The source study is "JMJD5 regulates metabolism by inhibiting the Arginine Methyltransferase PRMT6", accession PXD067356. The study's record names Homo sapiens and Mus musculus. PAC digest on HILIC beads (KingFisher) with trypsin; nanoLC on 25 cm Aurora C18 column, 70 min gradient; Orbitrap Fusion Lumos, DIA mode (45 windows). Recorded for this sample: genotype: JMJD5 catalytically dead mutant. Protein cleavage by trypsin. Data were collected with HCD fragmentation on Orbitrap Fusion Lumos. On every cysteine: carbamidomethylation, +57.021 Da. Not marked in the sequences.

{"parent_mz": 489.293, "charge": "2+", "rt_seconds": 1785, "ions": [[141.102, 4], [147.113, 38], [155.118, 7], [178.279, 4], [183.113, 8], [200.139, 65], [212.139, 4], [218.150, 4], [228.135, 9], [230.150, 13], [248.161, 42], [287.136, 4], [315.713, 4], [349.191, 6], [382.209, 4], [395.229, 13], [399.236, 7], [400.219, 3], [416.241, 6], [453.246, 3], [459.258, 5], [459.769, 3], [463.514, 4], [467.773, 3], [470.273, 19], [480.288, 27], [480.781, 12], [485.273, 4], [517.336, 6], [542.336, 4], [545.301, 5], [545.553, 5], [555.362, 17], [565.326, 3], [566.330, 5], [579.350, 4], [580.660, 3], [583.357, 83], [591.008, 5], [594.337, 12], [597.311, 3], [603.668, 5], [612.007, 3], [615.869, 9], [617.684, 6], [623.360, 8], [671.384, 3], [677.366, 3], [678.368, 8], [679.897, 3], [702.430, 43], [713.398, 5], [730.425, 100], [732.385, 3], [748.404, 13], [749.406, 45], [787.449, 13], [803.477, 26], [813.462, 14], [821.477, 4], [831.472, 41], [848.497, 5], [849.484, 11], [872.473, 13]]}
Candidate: RLEALFTK
P(correct): 99%
Modified residues: none; Molecular formula: C45H76N12O12; Calculated mass: 976.5706 Da; Intensity explained: 61%; Source protein: Breast cancer type 2 susceptibility protein (BRCA2, P51587); Taxon: Homo sapiens; Precursor neutral mass: 976.571 Da; Order not shown by the fragments: L2-E3
Fragment matches: 147.113: y1, 248.161: y2, 395.229: y3, 579.350: y5, 821.477: y7, 399.236: b3, 470.273: b4, 583.357: b5, 730.425: b6, 831.472: b7, 416.241: b7(2+), 230.150: y2-H2O, 382.209: b3-NH3, 453.246: b4-NH3, 566.330: b5-NH3, 713.398: b6-NH3, 813.462: b7-H2O, 555.362: a5, 702.430: a6, 803.477: a7, 480.288: precursor-H2O(2+), 480.781: precursor-NH3(2+)